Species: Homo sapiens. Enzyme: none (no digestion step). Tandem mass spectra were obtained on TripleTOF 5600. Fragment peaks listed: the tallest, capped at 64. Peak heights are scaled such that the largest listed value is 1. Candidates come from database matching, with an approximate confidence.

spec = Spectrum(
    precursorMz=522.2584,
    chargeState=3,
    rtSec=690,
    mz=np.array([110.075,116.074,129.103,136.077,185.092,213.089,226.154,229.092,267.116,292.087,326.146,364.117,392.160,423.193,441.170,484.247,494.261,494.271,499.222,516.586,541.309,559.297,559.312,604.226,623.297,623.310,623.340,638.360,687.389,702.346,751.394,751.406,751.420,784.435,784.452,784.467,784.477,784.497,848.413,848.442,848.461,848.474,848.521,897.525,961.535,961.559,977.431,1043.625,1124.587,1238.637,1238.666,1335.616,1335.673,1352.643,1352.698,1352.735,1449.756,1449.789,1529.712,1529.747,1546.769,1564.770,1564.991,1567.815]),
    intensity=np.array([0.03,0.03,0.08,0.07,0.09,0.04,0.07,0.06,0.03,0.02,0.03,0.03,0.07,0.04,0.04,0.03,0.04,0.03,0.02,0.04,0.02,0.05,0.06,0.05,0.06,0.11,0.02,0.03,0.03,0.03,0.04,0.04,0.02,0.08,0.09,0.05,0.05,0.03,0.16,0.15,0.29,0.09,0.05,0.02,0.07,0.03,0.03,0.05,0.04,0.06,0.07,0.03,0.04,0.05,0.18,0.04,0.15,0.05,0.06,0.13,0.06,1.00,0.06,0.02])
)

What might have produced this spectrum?
DPNNYLPKESM[Oxidation]LK
Certainty: 0.99
Could also be: none

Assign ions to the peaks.
129.103 y1-H2O; 136.077 immonium Y; 185.092 a2; 213.089 b2; 326.146 int(PNN); 364.117 int(ESM[Oxidation]); 392.160 int(NNY); 441.170 b4; 494.261 y4; 516.586 prec-NH3+++; 559.312 y5-CH4SO; 604.226 b5; 623.310 y5; 702.346 int(PKESM[Oxidation]L); 751.406 y6; 784.452 y7-CH4SO; 848.461 y7; 961.535 y8; 1124.587 y9; 1238.637 y10; 1335.673 y11-NH3; 1352.698 y11; 1449.756 y12; 1564.770 prec

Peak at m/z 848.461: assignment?
The signal at m/z 848.461 corresponds to y7, namely the last 7 residues (PKESMLK), charge 1+.

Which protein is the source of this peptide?
Apolipoprotein B-100 (APOB, P04114), residues 662 to 674.